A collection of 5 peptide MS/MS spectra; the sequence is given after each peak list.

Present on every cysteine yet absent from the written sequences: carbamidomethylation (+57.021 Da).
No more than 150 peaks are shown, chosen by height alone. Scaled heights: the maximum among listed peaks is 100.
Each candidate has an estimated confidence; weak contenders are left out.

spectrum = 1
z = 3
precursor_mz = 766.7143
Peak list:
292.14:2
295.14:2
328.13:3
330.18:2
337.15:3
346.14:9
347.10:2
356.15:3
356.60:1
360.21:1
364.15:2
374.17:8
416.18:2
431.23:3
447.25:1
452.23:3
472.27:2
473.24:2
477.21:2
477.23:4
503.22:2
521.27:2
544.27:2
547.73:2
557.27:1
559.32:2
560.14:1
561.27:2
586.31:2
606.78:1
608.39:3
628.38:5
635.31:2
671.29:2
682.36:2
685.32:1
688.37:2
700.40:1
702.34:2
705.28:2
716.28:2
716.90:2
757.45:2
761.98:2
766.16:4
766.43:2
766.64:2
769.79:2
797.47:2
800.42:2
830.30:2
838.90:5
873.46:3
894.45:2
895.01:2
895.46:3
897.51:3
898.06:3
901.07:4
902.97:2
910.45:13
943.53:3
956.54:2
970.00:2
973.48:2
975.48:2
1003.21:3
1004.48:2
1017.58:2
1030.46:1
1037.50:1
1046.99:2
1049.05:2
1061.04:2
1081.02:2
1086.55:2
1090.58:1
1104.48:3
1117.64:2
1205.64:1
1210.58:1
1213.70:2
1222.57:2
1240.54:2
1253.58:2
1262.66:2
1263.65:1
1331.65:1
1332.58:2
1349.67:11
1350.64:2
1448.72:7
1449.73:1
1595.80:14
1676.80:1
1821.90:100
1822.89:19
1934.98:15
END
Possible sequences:
  ESFLPEFVSGDFDSIRPEVK (90%)
Protein's organism: Mus musculus
Annotated peaks: 1821.90 is y(16); 1822.89 is y(16) iso1; 1934.98 is y(17); 1595.80 is y(14); 1349.67 is y(12); 346.14 is b(3)-H2O; 374.17 is PEF internal; 1448.72 is y(13); 628.38 is y(5); 477.23 is b(4); 943.53 is y(8); 1262.66 is y(11); 472.27 is y(8)^2+; 473.24 is PEFV internal; 364.15 is b(3); 685.32 is b(6)-H2O; 1090.58 is y(9); 1331.65 is y(12)-H2O; 1449.73 is y(13) iso1

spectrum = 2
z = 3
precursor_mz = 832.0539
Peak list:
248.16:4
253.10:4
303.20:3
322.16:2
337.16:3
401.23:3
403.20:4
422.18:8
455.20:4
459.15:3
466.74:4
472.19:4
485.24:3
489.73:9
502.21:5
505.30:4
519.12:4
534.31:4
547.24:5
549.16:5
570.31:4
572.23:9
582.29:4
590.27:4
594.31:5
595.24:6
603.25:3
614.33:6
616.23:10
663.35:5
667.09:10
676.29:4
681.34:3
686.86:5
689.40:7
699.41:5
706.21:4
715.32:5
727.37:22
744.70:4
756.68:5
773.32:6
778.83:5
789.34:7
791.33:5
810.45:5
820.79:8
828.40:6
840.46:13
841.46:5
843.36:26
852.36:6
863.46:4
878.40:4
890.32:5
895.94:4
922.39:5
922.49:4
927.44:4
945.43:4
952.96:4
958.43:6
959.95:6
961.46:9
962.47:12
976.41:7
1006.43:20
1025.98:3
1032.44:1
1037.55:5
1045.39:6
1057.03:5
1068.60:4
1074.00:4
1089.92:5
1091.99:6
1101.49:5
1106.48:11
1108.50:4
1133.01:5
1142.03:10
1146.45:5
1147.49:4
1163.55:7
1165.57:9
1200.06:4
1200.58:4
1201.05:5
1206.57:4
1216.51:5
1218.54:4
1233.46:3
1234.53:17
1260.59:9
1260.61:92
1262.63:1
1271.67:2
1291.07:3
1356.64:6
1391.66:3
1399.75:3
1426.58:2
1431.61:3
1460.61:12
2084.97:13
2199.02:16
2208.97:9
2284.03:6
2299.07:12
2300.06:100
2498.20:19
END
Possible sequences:
  ESFHDVQYVEPPFDDSIADVGK (90%)
Annotated peaks: 1260.61 is y(12); 843.36 is b(7); 1006.43 is b(8); 1234.53 is b(10); 616.23 is b(5); 422.18 is b(7)^2+; 689.40 is y(7); 1163.55 is y(11); 1216.51 is b(10)-H2O; 582.29 is y(11)^2+; 303.20 is y(3)

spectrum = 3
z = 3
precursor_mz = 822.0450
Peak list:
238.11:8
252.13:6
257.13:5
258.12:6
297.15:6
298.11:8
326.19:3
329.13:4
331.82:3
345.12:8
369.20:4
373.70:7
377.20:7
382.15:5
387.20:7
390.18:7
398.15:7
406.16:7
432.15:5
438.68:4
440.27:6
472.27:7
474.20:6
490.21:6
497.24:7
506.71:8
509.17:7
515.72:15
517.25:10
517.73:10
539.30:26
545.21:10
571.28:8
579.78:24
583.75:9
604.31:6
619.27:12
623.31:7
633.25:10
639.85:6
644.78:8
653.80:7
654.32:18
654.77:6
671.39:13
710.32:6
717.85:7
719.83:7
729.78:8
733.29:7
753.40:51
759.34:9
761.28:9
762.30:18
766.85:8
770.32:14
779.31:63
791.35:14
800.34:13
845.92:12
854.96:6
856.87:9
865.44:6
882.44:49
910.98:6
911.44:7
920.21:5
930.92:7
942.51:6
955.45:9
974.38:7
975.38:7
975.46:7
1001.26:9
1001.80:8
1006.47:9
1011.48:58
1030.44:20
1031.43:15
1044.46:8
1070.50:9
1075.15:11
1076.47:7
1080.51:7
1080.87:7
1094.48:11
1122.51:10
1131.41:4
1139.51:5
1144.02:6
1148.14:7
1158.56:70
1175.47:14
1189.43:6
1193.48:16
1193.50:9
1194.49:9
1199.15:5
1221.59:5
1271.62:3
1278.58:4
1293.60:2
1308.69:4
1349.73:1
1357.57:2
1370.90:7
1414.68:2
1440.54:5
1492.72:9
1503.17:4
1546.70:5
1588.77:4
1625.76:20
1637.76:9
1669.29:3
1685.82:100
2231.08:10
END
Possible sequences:
  CPASFSEPPGYIFEEVDAVGHR (90%)
Protein's organism: Mus musculus
Annotated peaks: 1685.82 is y(15); 1158.56 is y(10); 779.31 is b(7); 1011.48 is y(9); 753.40 is y(7); 882.44 is y(8); 539.30 is y(5); 579.78 is y(10)^2+; 1030.44 is b(10); 654.32 is y(6); 1175.47 is b(11)-H2O; 619.27 is PASFSE internal; 545.21 is b(5)-H2O; 1193.50 is b(11); 761.28 is b(7)-H2O; 377.20 is y(7)^2+; 406.16 is FEE internal; 497.24 is y(9)-H2O^2+; 717.85 is y(12)^2+; 398.15 is b(4)-H2O; 252.13 is PPG internal; 1144.02 is y(21)-NH3^2+; 329.13 is b(3); 1588.77 is y(14); 369.20 is y(3); 1271.62 is y(11)

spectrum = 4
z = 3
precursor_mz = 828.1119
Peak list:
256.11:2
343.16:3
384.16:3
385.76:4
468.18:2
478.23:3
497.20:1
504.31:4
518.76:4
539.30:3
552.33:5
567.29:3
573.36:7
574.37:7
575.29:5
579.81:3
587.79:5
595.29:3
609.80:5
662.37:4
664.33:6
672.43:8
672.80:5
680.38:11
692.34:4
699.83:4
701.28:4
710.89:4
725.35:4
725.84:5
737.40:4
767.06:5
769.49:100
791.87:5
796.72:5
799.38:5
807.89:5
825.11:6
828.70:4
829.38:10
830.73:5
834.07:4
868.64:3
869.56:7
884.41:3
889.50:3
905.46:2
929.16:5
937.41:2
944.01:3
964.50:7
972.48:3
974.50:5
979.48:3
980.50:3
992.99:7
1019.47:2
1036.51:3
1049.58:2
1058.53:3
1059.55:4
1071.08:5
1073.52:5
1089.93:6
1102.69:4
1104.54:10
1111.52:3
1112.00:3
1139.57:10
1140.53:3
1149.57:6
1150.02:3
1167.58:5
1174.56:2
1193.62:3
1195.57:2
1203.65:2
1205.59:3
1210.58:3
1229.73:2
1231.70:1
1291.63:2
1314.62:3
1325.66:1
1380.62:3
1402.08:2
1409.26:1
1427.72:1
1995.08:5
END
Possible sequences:
  KFFGSLPDSWASGYAVPVVTVVR (90%)
Protein's organism: Mus musculus
Annotated peaks: 769.49 is y(7); 680.38 is b(6); 672.43 is y(6); 573.36 is y(5); 609.80 is b(11)-H2O^2+; 799.38 is b(15)-NH3^2+; 807.89 is b(15)^2+; 662.37 is b(6)-H2O; 567.29 is b(5); 979.48 is b(9)

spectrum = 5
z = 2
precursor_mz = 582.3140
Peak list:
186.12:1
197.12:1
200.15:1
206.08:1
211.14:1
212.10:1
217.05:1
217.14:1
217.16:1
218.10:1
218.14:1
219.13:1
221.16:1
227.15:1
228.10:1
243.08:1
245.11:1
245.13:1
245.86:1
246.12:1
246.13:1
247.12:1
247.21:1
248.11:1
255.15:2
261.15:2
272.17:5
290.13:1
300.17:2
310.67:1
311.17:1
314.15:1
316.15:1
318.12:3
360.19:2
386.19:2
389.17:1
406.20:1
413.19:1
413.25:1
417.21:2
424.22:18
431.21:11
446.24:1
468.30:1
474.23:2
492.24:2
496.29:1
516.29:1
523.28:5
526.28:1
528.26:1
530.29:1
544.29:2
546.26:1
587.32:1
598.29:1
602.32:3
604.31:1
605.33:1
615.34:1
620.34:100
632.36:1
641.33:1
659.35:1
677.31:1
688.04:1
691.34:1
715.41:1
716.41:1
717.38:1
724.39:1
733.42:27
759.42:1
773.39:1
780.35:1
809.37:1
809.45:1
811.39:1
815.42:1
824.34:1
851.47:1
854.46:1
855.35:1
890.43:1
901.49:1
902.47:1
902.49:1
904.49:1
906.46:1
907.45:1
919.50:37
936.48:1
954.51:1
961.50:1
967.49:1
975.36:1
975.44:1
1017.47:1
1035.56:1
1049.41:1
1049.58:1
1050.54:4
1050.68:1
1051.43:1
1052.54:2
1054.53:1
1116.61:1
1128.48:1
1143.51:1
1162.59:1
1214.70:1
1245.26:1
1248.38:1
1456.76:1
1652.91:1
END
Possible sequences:
  LMWIPVYGGK (99%)
Protein's organism: Mus musculus
Annotated peaks: 620.34 is y(6); 919.50 is y(8); 733.42 is y(7); 424.22 is y(4); 431.21 is b(3); 523.28 is y(5); 272.17 is WI-CO internal; 1050.54 is y(9); 318.12 is MW internal; 300.17 is WI internal; 261.15 is y(3); 360.19 is PVY internal; 544.29 is b(4); 417.21 is PVYG internal; 217.14 is a(2); 290.13 is MW-CO internal; 516.29 is a(4); 245.13 is b(2); 310.67 is y(6)^2+; 496.29 is WIPV internal; 413.19 is b(3)-H2O; 528.26 is MWIP internal; 526.28 is b(4)-H2O; 246.13 is b(2) iso1; 902.47 is y(8)-NH3; 211.14 is IP internal; 218.14 is a(2) iso1; 186.12 is y(2)-H2O

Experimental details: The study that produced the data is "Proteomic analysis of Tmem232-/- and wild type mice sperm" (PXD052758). Taxonomy: Mus musculus. The digestion used trypsin. Recorded on timsTOF Pro. Peaks come from MaxQuant's processed lists, in which most multiply charged fragments are given as 1+.